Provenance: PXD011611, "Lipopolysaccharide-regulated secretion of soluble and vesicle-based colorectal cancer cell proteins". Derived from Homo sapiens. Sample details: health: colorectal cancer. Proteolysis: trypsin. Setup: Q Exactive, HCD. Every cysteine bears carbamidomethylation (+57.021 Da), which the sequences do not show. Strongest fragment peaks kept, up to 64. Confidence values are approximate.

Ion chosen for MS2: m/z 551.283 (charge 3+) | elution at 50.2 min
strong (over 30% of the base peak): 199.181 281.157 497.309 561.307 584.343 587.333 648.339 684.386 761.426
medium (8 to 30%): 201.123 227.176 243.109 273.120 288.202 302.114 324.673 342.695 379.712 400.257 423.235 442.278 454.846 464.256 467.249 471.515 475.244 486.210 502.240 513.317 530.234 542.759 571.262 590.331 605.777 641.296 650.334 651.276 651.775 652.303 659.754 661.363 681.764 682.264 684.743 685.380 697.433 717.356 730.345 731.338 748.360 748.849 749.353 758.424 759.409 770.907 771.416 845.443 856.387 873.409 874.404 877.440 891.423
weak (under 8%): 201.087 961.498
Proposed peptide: VTNGAFTGE(me)ISPGM(ox)IK (40%); alternatively anything else (60%)
Observed mass: 1650.827 Da
Identified fragments: y4 = 464.256; y5 = 561.307; y5 2+ = 281.157; y6 = 648.339; y6 2+ = 324.673; y7 = 761.426; y9 = 961.498; b2 = 201.123; b8 = 748.360; b9 = 891.423; y4-CH4SO = 400.257; y5-CH4SO = 497.309; y6-CH4SO = 584.343; y14-H2O 2+ = 717.356; b8-H2O = 730.345; b8-NH3 = 731.338; b9-H2O = 873.409; b9-NH3 = 874.404; int NGA = 243.109; int TNG = 273.120